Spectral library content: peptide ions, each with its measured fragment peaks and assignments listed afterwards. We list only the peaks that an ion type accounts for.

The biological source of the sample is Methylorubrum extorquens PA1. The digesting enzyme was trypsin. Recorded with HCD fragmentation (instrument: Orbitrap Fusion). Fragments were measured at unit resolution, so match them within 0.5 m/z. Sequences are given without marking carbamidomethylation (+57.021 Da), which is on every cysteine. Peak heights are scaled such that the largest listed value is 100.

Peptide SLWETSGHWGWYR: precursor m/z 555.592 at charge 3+
	(159.1 55) immonium W
	(173.2 100) a_2
	(201.0 18) b_2
	(338.4 7) y_2
	(452.8 11) y_6²⁺
	(481.1 10) y_7²⁺
	(524.6 27) y_8²⁺ or y_3
	(575.5 43) y_9²⁺
	(581.3 33) y_4
	(582.2 13) y_4+i
	(630.8 49) y_10-H2O²⁺
	(640.1 35) y_10²⁺
	(733.1 50) y_11²⁺
	(767.4 31) y_5
	(961.6 8) y_7
	(1048.5 9) y_8
	(1149.7 14) y_9
Reliability: 99%